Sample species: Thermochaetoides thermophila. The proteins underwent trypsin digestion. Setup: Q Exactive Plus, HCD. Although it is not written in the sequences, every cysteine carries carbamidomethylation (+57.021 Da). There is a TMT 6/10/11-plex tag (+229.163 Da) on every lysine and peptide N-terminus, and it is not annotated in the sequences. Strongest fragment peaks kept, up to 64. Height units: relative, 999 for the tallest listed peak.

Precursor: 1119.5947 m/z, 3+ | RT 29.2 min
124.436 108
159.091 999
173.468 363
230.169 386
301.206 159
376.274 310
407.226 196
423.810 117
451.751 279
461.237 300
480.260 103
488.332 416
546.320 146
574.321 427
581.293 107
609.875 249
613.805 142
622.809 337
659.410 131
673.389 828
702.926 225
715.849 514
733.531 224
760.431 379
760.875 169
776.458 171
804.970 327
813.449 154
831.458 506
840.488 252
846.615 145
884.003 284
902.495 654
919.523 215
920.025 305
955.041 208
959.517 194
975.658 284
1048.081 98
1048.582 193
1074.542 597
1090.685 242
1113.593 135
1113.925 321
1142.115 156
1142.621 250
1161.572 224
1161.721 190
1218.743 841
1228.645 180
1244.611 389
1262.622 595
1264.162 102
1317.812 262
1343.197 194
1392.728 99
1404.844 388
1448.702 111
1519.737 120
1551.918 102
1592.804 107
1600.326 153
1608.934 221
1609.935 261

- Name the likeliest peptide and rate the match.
  ACIVSAAGDSTWAASAGFSVGADELKK
Match probability: 0.99

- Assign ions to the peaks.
  376.274: y(1), 733.531: y(2), 846.615: y(3), 423.810: y(3)++, 975.658: y(4), 488.332: y(4)++, 1090.685: y(5), 1161.721: y(6), 1218.743: y(7), 609.875: y(7)++, 1317.812: y(8), 659.410: y(8)++, 1404.844: y(9), 702.926: y(9)++, 1551.918: y(10), 776.458: y(10)++, 1608.934: y(11), 804.970: y(11)++, 840.488: y(12)++, 884.003: y(13)++, 919.523: y(14)++, 955.041: y(15)++, 1048.081: y(16)++, 1142.115: y(18)++, 301.206: b(1), 461.237: b(2), 574.321: b(3), 673.389: b(4), 831.458: b(6), 902.495: b(7), 959.517: b(8), 1074.542: b(9), 1161.572: b(10), 1262.622: b(11), 1448.702: b(12), 1519.737: b(13), 813.449: b(6)-H2O, 1244.611: b(11)-H2O, 546.320: a(3), 1113.593: p-H2O+++, 1113.925: p-NH3+++, 159.091: immonium W, 230.169: tag ion, 920.025: y(14)++ isotope, 1048.582: y(16)++ isotope, 1142.621: y(18)++ isotope, 1609.935: y(11) isotope

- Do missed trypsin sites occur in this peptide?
  After K26; 1 in total.

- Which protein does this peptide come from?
  Profilin (CTHT_0032700, G0S593, Chaetomium thermophilum), residues 20 to 46.

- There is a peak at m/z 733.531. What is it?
  m/z 733.531, ion y(2), the last 2 residues (KK), charge 1+.

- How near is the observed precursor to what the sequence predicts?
  Theoretical m/z 1119.5970; mass error -2.0 ppm.